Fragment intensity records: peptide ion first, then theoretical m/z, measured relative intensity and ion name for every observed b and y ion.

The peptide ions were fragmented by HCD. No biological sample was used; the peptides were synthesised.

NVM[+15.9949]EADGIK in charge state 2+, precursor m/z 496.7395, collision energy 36
147.113	58	y1
214.119	34	b2
260.197	10	y2
317.218	100	y3
361.154	10	b3
390.184	7	y7(2+)
432.245	32	y4
439.718	4	y8(2+)
503.282	54	y5
632.325	76	y6
779.360	79	y7
878.429	1	y8

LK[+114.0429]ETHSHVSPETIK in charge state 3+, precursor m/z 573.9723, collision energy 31
147.113	34	y1
243.140	4	b3(2+)
260.197	8	y2
356.229	11	b2
361.245	12	y3
362.193	5	b5(2+)
455.753	20	y8(2+)
474.238	24	b7(2+)
485.272	7	b3
499.269	17	y9(2+)
523.773	20	b8(2+)
567.289	17	b9(2+)
567.799	18	y10(2+)
587.340	19	y5
618.323	28	y11(2+)
674.372	65	y6
680.336	23	b11(2+)
682.844	100	y12(2+)
723.378	8	b5
730.860	31	b12(2+)
773.440	41	y7
787.402	7	b13(2+)
803.913	78	y13(2+)
810.410	12	b6
910.499	8	y8
997.531	6	y9
1133.570	8	b9

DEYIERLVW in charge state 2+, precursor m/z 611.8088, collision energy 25
205.097	73	y1
245.077	52	b2
304.166	15	y2
403.688	15	b6(2+)
408.140	30	b3
460.230	10	b7(2+)
489.774	11	y7(2+)
509.764	3	b8(2+)
521.224	5	b4
573.351	10	y4
702.393	48	y5
806.368	15	b6
815.477	46	y6
919.452	37	b7
978.541	43	y7
1018.520	100	b8

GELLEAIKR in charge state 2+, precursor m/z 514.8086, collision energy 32
175.119	17	y1
187.071	42	b2
300.155	53	b3
303.214	8	y2
308.692	5	y5(2+)
365.235	23	y6(2+)
413.239	4	b4
416.298	11	y3
421.777	36	y7(2+)
486.298	4	y8(2+)
487.335	45	y4
542.282	1	b5
613.319	2	b6
616.378	100	y5
729.462	69	y6
842.546	27	y7

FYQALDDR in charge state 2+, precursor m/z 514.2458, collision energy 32
175.119	37	y1
259.632	7	y4(2+)
290.146	86	y2
311.139	24	b2
359.180	3	y6(2+)
405.173	28	y3
439.198	12	b3
440.712	3	y7(2+)
510.235	3	b4
518.257	32	y4
589.294	100	y5
717.353	99	y6
880.416	20	y7

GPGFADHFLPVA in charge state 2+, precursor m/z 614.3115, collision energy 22
155.081	3	b2
189.123	1	y2
212.103	2	b3
286.176	98	y3
342.197	4	y6(2+)
359.171	4	b4
399.260	3	y4
430.208	1	b5
471.727	10	b9(2+)
520.253	75	b10(2+)
569.788	92	b11(2+)
585.801	3	y11(2+)
798.414	2	y7
829.363	5	b8
869.452	4	y8
942.447	100	b9
1073.542	3	y10
1138.568	2	b11

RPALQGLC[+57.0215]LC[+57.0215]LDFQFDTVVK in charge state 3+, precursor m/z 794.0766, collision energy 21
147.113	33	y1
448.742	33	b8(2+)
505.284	33	b9(2+)
585.300	67	b10(2+)
606.319	17	y10(2+)
641.842	67	b11(2+)
686.334	33	y11(2+)
699.355	100	b12(2+)
708.393	50	y6
736.446	17	b7
772.889	33	b13(2+)
836.451	33	y7
836.919	33	b14(2+)
896.477	33	b8
983.520	33	y8
1009.561	17	b9
1098.547	83	y9
1211.631	33	y10
1371.661	33	y11

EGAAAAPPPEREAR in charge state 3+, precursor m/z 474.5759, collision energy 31
175.119	3	y1
187.071	6	b2
246.156	5	y2
258.108	6	b3
329.146	2	b4
379.201	2	y6(2+)
427.728	17	y7(2+)
476.254	100	y8(2+)
511.773	58	y9(2+)
547.291	52	y10(2+)
582.810	25	y11(2+)
618.328	7	y12(2+)
646.839	5	y13(2+)
757.395	3	y6
854.448	5	y7
951.501	2	y8

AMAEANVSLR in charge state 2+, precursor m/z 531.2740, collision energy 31
203.085	74	b2
274.122	19	b3
288.203	4	y2
375.235	26	y3
403.165	6	b4
430.235	2	y8(2+)
474.303	11	y4
495.755	2	y9(2+)
588.346	27	y5
659.383	58	y6
788.426	41	y7
859.463	100	y8
990.504	1	y9

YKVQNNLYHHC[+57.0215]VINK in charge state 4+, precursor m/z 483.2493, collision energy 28
147.113	10	y1
261.156	20	y2
292.166	15	b2
317.171	9	b5(2+)
357.512	5	y8(3+)
374.193	19	b6(2+)
374.240	10	y3
385.703	13	y6(2+)
391.234	5	b3
395.206	6	y9(3+)
430.735	5	b7(2+)
433.221	3	y10(3+)
454.232	41	y7(2+)
471.235	6	y11(3+)
473.308	5	y4
486.563	4	b11(3+)
513.921	4	y12(3+)
519.293	4	b4
535.764	100	y8(2+)
546.944	12	y13(3+)
580.796	3	b9(2+)
589.642	47	y14(3+)
592.306	41	y9(2+)
595.295	5	b14(3+)
633.336	18	b5
649.327	21	y10(2+)
706.349	20	y11(2+)
747.378	17	b6
770.398	28	y6
778.875	4	b12(2+)
860.462	3	b7
907.457	3	y7

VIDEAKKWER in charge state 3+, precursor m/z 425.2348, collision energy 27
175.119	5	y1
213.160	6	b2
304.162	2	y2
373.719	3	y5(2+)
409.238	11	y6(2+)
473.759	10	y7(2+)
490.241	9	y3
531.272	100	y8(2+)
587.814	63	y9(2+)
618.336	13	y4
746.431	5	y5
817.468	4	y6
946.510	1	y7

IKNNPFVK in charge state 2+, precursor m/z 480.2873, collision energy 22
147.113	12	y1
242.186	23	b2
246.181	4	y2
356.229	1	b3
407.235	2	b7(2+)
423.745	46	y7(2+)
470.272	4	b4
490.302	10	y4
604.345	8	y5
714.393	2	b6
718.388	100	y6
813.462	15	b7
846.483	11	y7